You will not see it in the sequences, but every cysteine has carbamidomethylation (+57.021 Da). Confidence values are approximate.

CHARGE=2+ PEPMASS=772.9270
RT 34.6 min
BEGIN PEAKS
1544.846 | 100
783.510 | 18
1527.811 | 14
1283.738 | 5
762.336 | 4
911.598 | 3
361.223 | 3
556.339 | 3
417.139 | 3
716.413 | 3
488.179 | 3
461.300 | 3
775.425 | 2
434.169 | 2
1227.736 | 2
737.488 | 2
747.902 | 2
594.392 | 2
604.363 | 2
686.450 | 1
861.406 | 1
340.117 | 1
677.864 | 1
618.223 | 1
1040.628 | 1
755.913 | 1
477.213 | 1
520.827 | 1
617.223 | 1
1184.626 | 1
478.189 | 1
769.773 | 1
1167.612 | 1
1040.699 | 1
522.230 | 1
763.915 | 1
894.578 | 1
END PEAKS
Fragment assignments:
361.22 → y3
686.45 → y6
783.51 → y7
911.60 → y8
1040.63 → y9
520.83 → y9^2+
556.34 → y10^2+
1283.74 → y12
434.17 → b4
762.34 → b7
1184.63 → b11
894.58 → y8-17
417.14 → b4-17
488.18 → b5-17
617.22 → b6-17
1167.61 → b11-17
763.92 → prec-18^2+
1544.85 → prec
Putative IDs:
#1 NFGDAEKPLLVSVR, probability 99%
Formula: C69H113N19O21
Matched intensity: 78%
Backbone bonds with an ion: 7 of 13
Observed mass: 1543.839 Da
Order not fixed by the main ion series: N1-F2, G3-D4, L9-V11, S12-R14

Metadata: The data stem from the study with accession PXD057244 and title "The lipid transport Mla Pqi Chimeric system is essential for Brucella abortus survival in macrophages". The sample comes from Brucella abortus. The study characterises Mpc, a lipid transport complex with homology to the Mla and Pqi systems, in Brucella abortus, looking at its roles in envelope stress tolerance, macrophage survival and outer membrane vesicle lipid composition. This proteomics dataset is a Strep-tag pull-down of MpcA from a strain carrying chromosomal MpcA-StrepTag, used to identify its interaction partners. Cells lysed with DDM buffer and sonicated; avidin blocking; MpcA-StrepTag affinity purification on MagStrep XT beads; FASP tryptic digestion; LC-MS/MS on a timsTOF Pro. The sample: material: cell lysate; extract: Strep-tag affinity pull-down of MpcA (MagStrep XT beads). Proteins were proteolysed with trypsin. The instrument used was timsTOF Pro.